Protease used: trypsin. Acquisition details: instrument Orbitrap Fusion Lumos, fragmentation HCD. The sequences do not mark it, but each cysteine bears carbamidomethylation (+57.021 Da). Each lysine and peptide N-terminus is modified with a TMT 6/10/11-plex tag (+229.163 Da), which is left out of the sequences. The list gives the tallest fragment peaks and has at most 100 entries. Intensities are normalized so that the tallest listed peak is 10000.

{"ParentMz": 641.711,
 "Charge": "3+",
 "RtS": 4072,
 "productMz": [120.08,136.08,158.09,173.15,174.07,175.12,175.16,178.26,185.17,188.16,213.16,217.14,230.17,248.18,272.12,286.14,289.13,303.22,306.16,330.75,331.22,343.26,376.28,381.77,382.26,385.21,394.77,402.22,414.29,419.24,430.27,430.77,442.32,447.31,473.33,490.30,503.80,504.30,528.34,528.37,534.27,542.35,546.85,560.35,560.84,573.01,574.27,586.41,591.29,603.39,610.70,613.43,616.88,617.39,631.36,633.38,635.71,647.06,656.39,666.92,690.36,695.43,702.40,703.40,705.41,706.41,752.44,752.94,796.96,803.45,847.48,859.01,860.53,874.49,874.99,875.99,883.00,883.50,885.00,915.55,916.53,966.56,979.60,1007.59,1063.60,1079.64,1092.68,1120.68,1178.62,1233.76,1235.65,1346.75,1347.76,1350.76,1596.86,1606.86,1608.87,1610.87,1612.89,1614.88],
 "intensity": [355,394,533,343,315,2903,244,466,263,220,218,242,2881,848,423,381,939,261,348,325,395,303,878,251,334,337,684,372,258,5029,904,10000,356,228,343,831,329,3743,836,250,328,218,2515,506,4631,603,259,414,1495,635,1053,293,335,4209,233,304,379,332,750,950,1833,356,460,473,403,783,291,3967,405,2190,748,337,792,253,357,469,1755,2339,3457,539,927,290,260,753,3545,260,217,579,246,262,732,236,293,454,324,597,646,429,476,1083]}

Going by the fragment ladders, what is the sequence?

For precursor m/z 641.711 and charge 3+: neutral mass 1922.111 Da.

y ions, from the C-terminus, starting at water plus a proton (19.018):
y1 175.12: +156.10 = R
y2 306.16: +131.04 = M
y3 419.24: +113.08 = L/I
y4 534.27: +115.03 = D
y5 591.29: +57.02 = G
y6 690.36: +99.07 = V
y7 803.45: +113.09 = L/I
y8 916.53: +113.08 = L/I
y9 1063.60: +147.07 = F
y10 1178.62: +115.02 = D
y11 1235.65: +57.03 = G
Taking the last y ion from MH+ leaves 687.47 = perhaps K(+229.16) + T, after taking off the terminal +229.16 (order unknown)

Reading from the N-terminal end, the b series starts at a proton (1.007):
b1 331.22: +330.21 = T with the terminal +229.16
b 860.53: +529.31 = a gap that this step does not resolve
b 1007.59: +147.06 = F
b 1120.68: +113.09 = L/I
b 1233.76: +113.08 = L/I

From b 331.22, y 1235.65 and the neutral mass: 357.26 = K(+229.16)

The spectrum is assigned to TKGDFILVGDLMR, calculated mass 1922.106 Da. The steps do not tell L from I, so the letters chosen there are not shown by the ladders.

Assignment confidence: 0.99
Annotation:
b(4)++: 430.77
y(3): 419.24
b(6)++: 560.84
b(7)++: 617.39
b(10)++: 752.94
b(5)++: 504.30
y(9): 1063.60
y(1): 175.12
tag ion: 230.17
y(7): 803.45
y(6): 690.36
y(5): 591.29
b(8)++: 666.92
y(2)-NH3: 289.13
y(8): 916.53
b(4): 860.53
b(5): 1007.59
y(11): 1235.65
b(6): 1120.68
y(1)-NH3: 158.09
int(VGD): 272.12
y(12)++: 796.96
b(1): 331.22
int(GDL): 286.14
parent-H2O+++: 635.71
y(3)-NH3: 402.22
b(9)++: 695.43
immonium F: 120.08
y(2): 306.16
int(LVGD): 385.21
y(4): 534.27
int(LV-CO): 185.17
b(7): 1233.76
a(1): 303.22
a(5): 979.60
y(5)-NH3: 574.27
y(10): 1178.62
int(LV): 213.16
a(6): 1092.68